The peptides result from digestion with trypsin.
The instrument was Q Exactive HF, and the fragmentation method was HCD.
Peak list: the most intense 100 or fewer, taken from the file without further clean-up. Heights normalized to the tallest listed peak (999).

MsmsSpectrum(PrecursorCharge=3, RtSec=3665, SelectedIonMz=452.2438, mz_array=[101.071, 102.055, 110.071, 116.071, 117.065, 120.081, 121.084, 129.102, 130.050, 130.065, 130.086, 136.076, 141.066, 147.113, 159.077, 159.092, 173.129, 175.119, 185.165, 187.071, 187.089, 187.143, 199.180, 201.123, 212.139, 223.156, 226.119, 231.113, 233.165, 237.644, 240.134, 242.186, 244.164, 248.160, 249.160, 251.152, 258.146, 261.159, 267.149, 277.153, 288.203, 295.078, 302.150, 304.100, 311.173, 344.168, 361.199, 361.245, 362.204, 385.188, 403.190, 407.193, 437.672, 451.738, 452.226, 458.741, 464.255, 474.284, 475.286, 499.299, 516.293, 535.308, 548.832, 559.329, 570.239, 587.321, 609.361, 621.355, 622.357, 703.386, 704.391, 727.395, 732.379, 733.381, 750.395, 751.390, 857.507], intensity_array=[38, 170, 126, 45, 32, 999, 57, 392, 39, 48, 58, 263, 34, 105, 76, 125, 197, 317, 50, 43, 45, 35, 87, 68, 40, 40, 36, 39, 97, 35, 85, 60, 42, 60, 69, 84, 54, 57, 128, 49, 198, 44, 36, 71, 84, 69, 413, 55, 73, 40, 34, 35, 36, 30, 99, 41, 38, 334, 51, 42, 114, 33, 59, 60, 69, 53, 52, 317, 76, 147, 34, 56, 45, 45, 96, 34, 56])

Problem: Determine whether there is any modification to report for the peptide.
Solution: Modifications to report: none.

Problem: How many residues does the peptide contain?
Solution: It has 10 residues.

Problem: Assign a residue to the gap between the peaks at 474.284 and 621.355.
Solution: The peaks are 147.071 apart, matching phenylalanine (F) with residue mass 147.068.

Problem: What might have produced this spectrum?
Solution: EKYLAEFIWR
Chance of being right: 0.99
Not ruled out: none close

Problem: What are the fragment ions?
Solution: a1 102.055; F immonium 120.081; F immonium+i 121.084; Y immonium 136.076; W immonium 159.092; y1 175.119; int. FI-CO 233.165; y3^2 237.644; b2-H2O 240.134; int. YL-CO 249.160; b2 258.146; int. FI 261.159; int. YL 277.153; y2-NH3 344.168; y2 361.199; y2+i 362.204; y3 474.284; y3+i 475.286; b5-H2O 587.321; y4 621.355; y4+i 622.357; y5-H2O 732.379; y5 750.395

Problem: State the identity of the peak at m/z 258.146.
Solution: You are looking at b2 at m/z 258.146, which corresponds to the first 2 residues (EK), charge 1+.

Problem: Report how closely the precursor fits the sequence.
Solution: Taking 452.2433 as the calculated m/z, the error equals +1.1 ppm.